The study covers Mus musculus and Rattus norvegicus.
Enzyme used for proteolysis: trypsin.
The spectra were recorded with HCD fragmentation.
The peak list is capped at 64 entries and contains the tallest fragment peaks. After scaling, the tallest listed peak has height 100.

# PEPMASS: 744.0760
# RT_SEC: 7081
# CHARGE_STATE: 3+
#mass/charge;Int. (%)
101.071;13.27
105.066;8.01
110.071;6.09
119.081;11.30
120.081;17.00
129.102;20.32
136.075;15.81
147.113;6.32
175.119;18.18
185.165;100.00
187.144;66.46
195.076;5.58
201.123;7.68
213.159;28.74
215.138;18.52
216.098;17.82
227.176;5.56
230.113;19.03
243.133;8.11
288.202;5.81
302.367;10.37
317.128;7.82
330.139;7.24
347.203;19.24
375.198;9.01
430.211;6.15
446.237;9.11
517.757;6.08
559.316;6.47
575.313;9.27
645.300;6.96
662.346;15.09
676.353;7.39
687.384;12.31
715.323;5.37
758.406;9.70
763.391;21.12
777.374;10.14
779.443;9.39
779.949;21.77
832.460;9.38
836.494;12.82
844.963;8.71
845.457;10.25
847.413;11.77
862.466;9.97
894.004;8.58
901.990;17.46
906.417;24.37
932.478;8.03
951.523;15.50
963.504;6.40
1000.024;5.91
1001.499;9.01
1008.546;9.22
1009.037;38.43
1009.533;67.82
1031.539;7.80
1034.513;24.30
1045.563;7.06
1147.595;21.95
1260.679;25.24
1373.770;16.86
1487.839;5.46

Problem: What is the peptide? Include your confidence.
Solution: LVSQNMALILLKEDSLDATR, probability 99%

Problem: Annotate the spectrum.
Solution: {"imm. Q": 101.071, "y1": 175.119, "a2": 185.165, "internal SL": 201.123, "b2": 213.159, "internal SQ": 216.098, "internal LI": 227.176, "internal NMA": 317.128, "internal SQN": 330.139, "y3": 347.203, "internal NMAL": 430.211, "y9++": 517.757, "y5": 575.313, "y6": 662.346, "y12++": 687.384, "y7": 777.374, "y14++": 779.443, "y15++": 844.963, "y15++ iso1": 845.457, "y16++": 901.990, "y8": 906.417, "y18++": 1009.533, "y9": 1034.513, "y10": 1147.595, "y11": 1260.679, "y12": 1373.770}

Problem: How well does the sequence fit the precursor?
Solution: The expected m/z is 744.0752, making the error +1.0 ppm.

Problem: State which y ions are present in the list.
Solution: y1, y3, y5, y6, y7, y8, y9, y10, y11, y12, y14, y15, y16 and y18.

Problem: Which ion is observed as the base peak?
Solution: The signal at m/z 185.165 corresponds to a2, namely the first 2 residues (LV), charge 1+, minus CO.

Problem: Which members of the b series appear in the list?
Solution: b2.